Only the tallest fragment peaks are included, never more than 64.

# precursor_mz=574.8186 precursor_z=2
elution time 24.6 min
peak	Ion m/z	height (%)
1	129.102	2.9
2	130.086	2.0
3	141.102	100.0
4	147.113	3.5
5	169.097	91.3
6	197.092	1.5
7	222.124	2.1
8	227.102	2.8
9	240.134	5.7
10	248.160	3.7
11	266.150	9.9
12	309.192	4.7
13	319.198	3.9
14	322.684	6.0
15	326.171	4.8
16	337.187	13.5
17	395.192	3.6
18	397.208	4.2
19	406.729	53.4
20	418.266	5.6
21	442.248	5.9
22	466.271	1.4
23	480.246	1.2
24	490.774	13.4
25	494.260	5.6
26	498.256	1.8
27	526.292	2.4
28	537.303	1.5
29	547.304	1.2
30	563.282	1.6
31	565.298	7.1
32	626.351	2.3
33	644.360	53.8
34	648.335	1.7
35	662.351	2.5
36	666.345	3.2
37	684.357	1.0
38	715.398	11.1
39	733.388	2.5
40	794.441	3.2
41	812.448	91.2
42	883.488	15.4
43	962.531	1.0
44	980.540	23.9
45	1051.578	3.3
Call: PAPAPAPEVATK
Estimated confidence: 99%
Intensity explained: 97%
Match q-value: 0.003
Specificity: one end was not made by the enzyme
Fragment annotation: 129.102 -> y1-H2O, 130.086 -> y1-NH3, 141.102 -> a2, 147.113 -> y1, 169.097 -> b2, 227.102 -> int(PE), 240.134 -> int(APA), 248.160 -> y2, 266.150 -> b3, 309.192 -> a4, 319.198 -> y3, 322.684 -> y6++, 326.171 -> int(PEV), 337.187 -> b4, 395.192 -> int(PAPE), 397.208 -> int(APEV), 406.729 -> y8++, 418.266 -> y4, 442.248 -> y9++, 490.774 -> y10++, 494.260 -> int(PAPEV), 498.256 -> int(PEVAT), 526.292 -> y11++, 547.304 -> y5, 563.282 -> int(PAPAPE), 565.298 -> int(PAPEVA), 626.351 -> y6-H2O, 644.360 -> y6, 715.398 -> y7, 794.441 -> y8-H2O, 812.448 -> y8, 883.488 -> y9, 962.531 -> y10-H2O, 980.540 -> y10, 1051.578 -> y11

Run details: Cleavage enzyme: trypsin. Instrument = Orbitrap Exploris 240; fragmentation = HCD.